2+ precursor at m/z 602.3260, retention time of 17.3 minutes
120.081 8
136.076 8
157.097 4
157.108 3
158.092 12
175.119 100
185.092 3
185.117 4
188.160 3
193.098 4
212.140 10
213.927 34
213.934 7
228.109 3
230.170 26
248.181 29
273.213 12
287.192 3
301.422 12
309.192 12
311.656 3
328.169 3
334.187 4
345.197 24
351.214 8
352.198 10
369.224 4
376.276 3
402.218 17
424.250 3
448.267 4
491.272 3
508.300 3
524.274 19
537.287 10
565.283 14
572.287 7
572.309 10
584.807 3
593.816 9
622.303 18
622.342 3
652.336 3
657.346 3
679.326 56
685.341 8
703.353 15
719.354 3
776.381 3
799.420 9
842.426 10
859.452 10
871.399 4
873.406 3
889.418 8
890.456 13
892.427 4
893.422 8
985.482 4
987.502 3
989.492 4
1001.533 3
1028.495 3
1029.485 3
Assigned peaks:
136.076 imm(Y)
157.108 y1-H2O
158.092 y1-NH3
175.119 y1
230.170 intact tag
345.197 b1
351.214 PPR internal
402.218 b2
508.300 y4-NH3
537.287 a3
565.283 b3
593.816 parent-NH3++
622.303 b4
622.342 y6-NH3
679.326 b5
776.381 b6
842.426 y8-NH3
859.452 y8
Likeliest peptide: (+229.16)-DGYGGPPRR
Match probability: 99%
Alternative assignments: none
Modifications: a TMT 6/10/11-plex tag on the N-terminus | Calculated mass: 1202.6359 Da | Error: +1.3 ppm | Species: Mus musculus | Precursor neutral mass: 1202.637 Da

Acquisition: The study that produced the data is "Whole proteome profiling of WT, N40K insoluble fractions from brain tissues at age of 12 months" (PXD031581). The sample comes from Mus musculus. Experimental condition: run type: fraction series; material: hippocampus; time: 12 months of age; extract: RIPA-insoluble fraction (8 M urea, 2% SDS); tmt mix: wild type and N40K transgenic; fraction: 25. Protein cleavage by trypsin. Setup: Q Exactive HF, HCD.